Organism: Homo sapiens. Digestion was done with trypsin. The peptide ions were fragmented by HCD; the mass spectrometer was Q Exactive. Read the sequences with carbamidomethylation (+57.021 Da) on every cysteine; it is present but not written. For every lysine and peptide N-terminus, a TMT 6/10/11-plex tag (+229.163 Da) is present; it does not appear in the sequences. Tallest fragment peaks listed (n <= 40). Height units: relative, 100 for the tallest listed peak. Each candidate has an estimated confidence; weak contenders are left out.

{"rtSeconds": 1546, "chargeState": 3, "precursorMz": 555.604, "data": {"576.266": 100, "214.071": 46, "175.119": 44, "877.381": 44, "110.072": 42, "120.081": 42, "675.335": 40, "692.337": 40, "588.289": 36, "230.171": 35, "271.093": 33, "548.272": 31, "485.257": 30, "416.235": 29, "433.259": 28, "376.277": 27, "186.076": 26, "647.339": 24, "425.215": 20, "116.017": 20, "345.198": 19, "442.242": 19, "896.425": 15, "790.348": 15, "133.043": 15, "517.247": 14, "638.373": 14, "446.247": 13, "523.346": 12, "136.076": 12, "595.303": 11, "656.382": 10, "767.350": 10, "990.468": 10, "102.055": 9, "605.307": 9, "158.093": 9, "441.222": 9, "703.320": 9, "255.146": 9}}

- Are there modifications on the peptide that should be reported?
  Nope.

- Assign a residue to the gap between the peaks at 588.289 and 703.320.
  Gap 115.031: aspartate (D), residue mass 115.027.

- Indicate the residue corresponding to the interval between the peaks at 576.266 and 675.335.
  The interval measures 99.069 and matches valine (V), residue mass 99.068.

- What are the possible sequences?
  DACVISSDFHER
Probability: 99%

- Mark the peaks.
  175.119 (y1 +R), 441.222 (y3 +HE), 588.289 (y4 +F), 703.320 (y5 +D), 790.348 (y6 +S), 877.381 (y7 +S), 990.468 (y8 +I), 345.198 (b1 +D), 416.235 (b2 +A), 576.266 (b3 +C), 675.335 (b4 +V), 158.093 (y1-NH3), 548.272 (a3), 647.339 (a4), 102.055 (E immonium), 110.072 (H immonium), 120.081 (F immonium), 133.043 (C(cam) immonium), 230.171 (whole tag)